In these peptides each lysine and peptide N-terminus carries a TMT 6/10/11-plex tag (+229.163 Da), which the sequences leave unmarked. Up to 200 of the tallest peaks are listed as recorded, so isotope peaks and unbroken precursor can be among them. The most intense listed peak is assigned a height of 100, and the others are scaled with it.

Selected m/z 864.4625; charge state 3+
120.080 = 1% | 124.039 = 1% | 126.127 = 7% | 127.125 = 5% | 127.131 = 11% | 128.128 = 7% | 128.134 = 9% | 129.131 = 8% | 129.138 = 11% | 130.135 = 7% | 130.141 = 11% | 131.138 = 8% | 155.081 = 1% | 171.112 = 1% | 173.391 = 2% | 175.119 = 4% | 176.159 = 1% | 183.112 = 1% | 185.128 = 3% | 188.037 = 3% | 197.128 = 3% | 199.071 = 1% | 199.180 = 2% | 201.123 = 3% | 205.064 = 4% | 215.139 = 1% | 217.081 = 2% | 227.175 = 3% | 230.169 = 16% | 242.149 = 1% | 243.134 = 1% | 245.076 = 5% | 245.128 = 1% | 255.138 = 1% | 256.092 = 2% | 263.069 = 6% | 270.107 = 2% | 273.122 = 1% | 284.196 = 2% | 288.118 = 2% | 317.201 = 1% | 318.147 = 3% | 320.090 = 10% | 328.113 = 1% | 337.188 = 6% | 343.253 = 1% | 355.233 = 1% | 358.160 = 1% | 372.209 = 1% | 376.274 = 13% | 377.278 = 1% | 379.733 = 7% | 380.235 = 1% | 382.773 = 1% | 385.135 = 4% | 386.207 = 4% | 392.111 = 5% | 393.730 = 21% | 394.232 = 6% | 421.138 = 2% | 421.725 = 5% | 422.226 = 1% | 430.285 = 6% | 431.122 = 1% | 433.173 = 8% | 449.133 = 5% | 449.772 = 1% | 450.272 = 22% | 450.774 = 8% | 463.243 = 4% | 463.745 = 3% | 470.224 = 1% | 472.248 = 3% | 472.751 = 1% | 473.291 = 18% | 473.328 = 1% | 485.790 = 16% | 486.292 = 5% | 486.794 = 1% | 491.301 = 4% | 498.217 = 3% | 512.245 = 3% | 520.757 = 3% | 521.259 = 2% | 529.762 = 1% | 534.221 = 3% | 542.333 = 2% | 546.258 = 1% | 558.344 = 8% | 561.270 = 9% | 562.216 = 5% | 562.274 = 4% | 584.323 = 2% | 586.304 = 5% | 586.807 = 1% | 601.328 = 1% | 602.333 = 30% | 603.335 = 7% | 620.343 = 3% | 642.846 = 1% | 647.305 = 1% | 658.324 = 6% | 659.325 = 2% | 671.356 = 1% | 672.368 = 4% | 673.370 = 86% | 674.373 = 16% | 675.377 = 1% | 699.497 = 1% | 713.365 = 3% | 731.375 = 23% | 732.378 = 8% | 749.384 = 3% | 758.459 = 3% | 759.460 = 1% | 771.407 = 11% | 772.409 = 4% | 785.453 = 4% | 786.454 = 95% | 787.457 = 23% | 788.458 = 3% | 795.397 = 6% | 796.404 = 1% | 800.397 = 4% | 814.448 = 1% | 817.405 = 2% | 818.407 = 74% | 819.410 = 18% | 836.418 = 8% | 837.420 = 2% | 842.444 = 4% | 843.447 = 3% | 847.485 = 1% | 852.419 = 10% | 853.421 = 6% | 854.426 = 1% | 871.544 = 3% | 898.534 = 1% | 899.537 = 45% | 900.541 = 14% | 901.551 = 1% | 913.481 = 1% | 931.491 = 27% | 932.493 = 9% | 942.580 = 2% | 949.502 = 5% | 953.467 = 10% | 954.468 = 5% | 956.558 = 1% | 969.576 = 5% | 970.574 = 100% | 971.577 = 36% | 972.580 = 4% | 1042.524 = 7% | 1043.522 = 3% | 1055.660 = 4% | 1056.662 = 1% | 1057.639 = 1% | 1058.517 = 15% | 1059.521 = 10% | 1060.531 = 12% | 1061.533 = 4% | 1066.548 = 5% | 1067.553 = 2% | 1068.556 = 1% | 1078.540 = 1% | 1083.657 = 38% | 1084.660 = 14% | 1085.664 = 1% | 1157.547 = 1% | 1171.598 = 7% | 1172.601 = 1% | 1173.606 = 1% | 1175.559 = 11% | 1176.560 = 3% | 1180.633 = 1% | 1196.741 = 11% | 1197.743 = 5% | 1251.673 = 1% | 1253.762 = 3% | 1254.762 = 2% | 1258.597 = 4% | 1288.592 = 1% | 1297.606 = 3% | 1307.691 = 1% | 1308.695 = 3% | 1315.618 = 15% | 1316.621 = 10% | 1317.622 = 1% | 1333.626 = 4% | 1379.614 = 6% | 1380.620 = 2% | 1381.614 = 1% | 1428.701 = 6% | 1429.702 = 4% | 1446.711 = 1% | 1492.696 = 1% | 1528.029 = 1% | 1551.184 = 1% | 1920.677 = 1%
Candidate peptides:
1. TDDPIATDLIGALLTGPSVYSSR	90%
Chemical formula: C111[13C]4H188N27[15N]O39
Theoretical neutral mass: 2590.3693 Da
Share of listed intensity explained: 18%
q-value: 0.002
Precursor neutral mass: 2590.366 Da
Residues the ladder does not order: T1-D3, T7-D8, G11-L13, P17-V19, Y20-S22
What each peak is: tag reporter at 126.127, tag reporter at 127.125, tag reporter at 127.131, tag reporter at 128.128, tag reporter at 128.134, tag reporter at 129.131, tag reporter at 129.138, tag reporter at 130.135, tag reporter at 130.141, tag reporter at 131.138, y1 at 175.119, whole tag at 230.169, y4 at 512.245, b3 at 561.270, b3 iso1 at 562.274, b4 at 658.324, b4 iso1 at 659.325, b5 at 771.407, b5 iso1 at 772.409, y7 at 795.397, y7 iso1 at 796.404, a6 at 814.448, b6 at 842.444, b6 iso1 at 843.447, y8 at 852.419, y8 iso1 at 853.421, y8 iso2 at 854.426, y9 at 953.467, y9 iso1 at 954.468, b8 at 1058.517, b8 iso1 at 1059.521, b8 iso2 at 1060.531, b8 iso3 at 1061.533, y10 at 1066.548, y10 iso1 at 1067.553, y10 iso2 at 1068.556, b9 at 1171.598, b9 iso1 at 1172.601, b9 iso2 at 1173.606, y13 at 1307.691
Probable second peptide in the scan: SLQDIIAILGM(+15.99)DELSEEDK [z=3] - y1 at 376.274, b2 at 430.285, y2 at 491.301, b3 at 558.344, y3 at 620.343, b4 at 673.370, y4 at 749.384, b5 at 786.454, y5 at 836.418, b6 at 899.537, y6 at 949.502, b7 at 970.574, y7 at 1078.540, b8 at 1083.657, b9 at 1196.741, b10 at 1253.762

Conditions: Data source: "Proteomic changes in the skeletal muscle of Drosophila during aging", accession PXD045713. Source organism: Drosophila melanogaster. Sample conditions: run type: fraction series; strain: w1118; material: thorax (skeletal muscle), male; mixed conditions: age 1 week and 8 weeks; fraction: 2. Proteins were proteolysed with trypsin. Acquisition: HCD on Orbitrap Fusion.